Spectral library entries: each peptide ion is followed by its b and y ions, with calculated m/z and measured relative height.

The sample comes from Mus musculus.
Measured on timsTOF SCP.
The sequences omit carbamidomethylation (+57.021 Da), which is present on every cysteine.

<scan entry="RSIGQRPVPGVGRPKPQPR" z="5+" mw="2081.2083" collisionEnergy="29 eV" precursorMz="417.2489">
<mz_values>795.458 722.431 698.406 692.912 625.378 602.849 594.852 546.325 542.305 524.804 517.815 497.283 496.293 468.280 447.767 439.770 414.246 400.230 398.233 357.224 349.706 272.172</mz_values>
<intensity_values>1769 8721 732 3750 2529 2469 4084 7134 2286 3171 335 3901 3628 6494 3933 4207 3840 2408 4116 5913 10000 2408</intensity_values>
<annotation>"b7" "y6" "b6" "y13++" "y5" "b12++" "y11++" "y10++" "b5" "b10++" "y9++" "y4" "b9++" "y8++" "b8++" "y7++" "b4" "y3" "b7++" "b3" "b6++" "y2"</annotation>
</scan>

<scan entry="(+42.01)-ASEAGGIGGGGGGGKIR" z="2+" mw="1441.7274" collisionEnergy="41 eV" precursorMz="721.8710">
<mz_values>1113.612 1042.575 985.554 928.532 815.448 758.427 701.405 685.315 644.384 628.294 587.362 530.341 515.210 473.319 458.188 401.167 330.130 288.203</mz_values>
<intensity_values>2500 6899 2279 3796 10000 3923 3164 2881 2532 1993 3259 2849 7500 601 6362 5474 8862 4937</intensity_values>
<annotation>"y14" "y13" "y12" "y11" "y10" "y9" "y8" "b8" "y7" "b7" "y6" "y5" "b6" "y4" "b5" "b4" "b3" "y2"</annotation>
</scan>

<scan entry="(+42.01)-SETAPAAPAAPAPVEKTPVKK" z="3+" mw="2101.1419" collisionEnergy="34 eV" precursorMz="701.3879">
<mz_values>1503.889 1432.852 1335.799 1264.762 1193.725 1096.672 1025.635 1006.484 928.583 922.536 909.431 872.012 838.394 836.493 829.514 787.967 767.357 752.448 716.930 700.472 670.304 668.403 632.885 599.267 597.366 572.377 548.840 528.230 513.321 471.329 431.177 415.261 374.276 360.140 275.208 259.092</mz_values>
<intensity_values>81 90 71 245 990 116 532 119 245 281 174 1326 168 10000 516 1328 232 1632 2952 522 442 864 912 210 1593 371 471 500 1038 1426 2151 616 313 2632 777 664</intensity_values>
<annotation>"y15" "y14" "y13" "y12" "y11" "y10" "y9" "b11" "y8" "y19++" "b10" "y18++" "b9" "y17++" "y7" "y16++" "b8" "y15++" "y14++" "y6" "b7" "y13++" "y12++" "b6" "y11++" "y5" "y10++" "b5" "y9++" "y4" "b4" "y7++" "y3" "b3" "y2" "b2"</annotation>
</scan>

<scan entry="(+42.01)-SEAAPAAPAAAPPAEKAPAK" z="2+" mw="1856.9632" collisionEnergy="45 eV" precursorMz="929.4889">
<mz_values>1457.811 1289.721 1218.684 1050.594 979.557 908.520 811.467 808.384 737.346 643.377 640.294 569.257 514.335 498.219 401.167 330.130 315.203 259.092</mz_values>
<intensity_values>4102 641 4294 4680 6797 1794 5322 5703 5386 4871 6475 4487 8462 10000 5771 9102 7690 3076</intensity_values>
<annotation>"y16" "y14" "y13" "y11" "y10" "y9" "y8" "b9" "b8" "y6" "b7" "b6" "y5" "b5" "b4" "b3" "y3" "b2"</annotation>
</scan>